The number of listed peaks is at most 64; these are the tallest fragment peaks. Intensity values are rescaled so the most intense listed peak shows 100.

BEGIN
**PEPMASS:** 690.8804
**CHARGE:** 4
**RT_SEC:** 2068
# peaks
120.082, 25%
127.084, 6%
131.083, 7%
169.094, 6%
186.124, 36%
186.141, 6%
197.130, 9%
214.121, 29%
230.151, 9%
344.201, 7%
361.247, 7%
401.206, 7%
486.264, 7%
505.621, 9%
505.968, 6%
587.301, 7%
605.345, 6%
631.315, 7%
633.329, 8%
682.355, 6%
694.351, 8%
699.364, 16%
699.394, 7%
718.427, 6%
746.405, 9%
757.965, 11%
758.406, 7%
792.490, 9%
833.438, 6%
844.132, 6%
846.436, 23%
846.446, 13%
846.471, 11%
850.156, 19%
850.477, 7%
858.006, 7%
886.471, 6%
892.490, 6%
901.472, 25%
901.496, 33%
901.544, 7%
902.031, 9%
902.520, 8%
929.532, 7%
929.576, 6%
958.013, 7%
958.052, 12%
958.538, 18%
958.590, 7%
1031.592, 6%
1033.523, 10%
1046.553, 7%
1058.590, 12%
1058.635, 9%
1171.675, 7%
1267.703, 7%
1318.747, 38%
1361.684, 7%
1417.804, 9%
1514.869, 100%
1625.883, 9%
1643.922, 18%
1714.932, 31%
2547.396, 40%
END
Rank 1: NVTKQQFLSAEPVFIEHFKGVLTK (99%)
Mods: none | Molecular formula: C129H202N32O35 | Monoisotopic mass: 2759.5010 Da | Precursor mass error: -3.1 ppm | Explained intensity: 58% | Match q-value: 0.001 | Stretches of unproven order: N1-V2, T3-Q6, E16-H17, F18-V21, L22-K24
Fragment annotation:
mz,ion
361.247,y3
792.490,y7
1058.590,y9
1171.675,y10
1318.747,y11
1417.804,y12
1514.869,y13
505.621,y13+++
1643.922,y14
1714.932,y15
901.496,y16++
958.052,y17++
1031.592,y18++
2547.396,y22
214.121,b2
846.446,b7
1046.553,b9
230.151,y2-H2O
1625.883,y14-H2O
892.490,y16-H2O++
682.355,b6-NH3
186.124,a2
197.130,int. PV
486.264,int. TKQQ
120.082,Imm-F

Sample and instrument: The biological material was derived from Opisthorchis viverrini. Conditions of this sample: material: 120k extracellular vesicles from adult worm excretory/secretory products; medium: RPMI 1640 with 1% glucose; extract: surface peptides (trypsin shaving). Proteins were proteolysed with trypsin. The data come from TripleTOF 6600.